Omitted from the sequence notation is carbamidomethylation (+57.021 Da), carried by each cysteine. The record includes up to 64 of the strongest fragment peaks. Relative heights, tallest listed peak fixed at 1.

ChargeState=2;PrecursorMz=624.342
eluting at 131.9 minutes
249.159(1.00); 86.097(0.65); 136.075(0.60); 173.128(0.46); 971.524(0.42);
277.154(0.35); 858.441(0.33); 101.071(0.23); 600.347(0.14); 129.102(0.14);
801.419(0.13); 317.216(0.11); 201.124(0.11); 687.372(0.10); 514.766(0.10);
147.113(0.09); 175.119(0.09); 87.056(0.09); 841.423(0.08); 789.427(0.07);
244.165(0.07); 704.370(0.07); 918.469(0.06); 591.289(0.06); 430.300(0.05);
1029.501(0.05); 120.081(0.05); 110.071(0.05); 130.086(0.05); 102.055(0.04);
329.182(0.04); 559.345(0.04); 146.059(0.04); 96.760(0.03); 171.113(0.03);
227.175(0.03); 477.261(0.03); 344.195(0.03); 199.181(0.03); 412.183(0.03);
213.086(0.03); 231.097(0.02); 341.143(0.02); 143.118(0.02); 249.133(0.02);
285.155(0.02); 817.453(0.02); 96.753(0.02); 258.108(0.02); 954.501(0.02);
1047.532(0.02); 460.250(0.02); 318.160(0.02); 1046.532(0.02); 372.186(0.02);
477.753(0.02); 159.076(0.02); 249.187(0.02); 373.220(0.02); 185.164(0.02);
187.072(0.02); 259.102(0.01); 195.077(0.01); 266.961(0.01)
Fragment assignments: 175.12 is y1+ | 600.35 is y5+ | 687.37 is y6+ | 344.20 is y6++ | 801.42 is y7+ | 858.44 is y8+ | 971.52 is y9+ | 277.15 is b2+ | 954.50 is y9-NH3+ | 477.26 is y9-H2O++ | 477.75 is y9-NH3++ | 841.42 is b8-H2O+ | 249.16 is a2+ | 143.12 is int LG-CO | 171.11 is int LG | 199.18 is int IL-CO | 227.18 is int IL | 259.10 is int GNS | 285.16 is int LGN | 329.18 is int NTI | 372.19 is int LGNS | 86.10 is imm. L/I | 87.06 is imm. N | 136.08 is imm. Y
Suggested sequence: YILGNSPNTIR (99%)
Calculated mass: 1246.6670 Da | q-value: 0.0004 | From protein: Aminopeptidase (TRIADDRAFT_20166, B3RHX4) | Position in protein: 541-551

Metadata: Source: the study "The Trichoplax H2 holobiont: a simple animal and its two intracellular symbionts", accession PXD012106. The sample derives from Trichoplax sp. H2. Recorded for this sample: material: whole animals. Protein digestion was performed with trypsin. Instrument used: Q Exactive. Fragmentation used: HCD.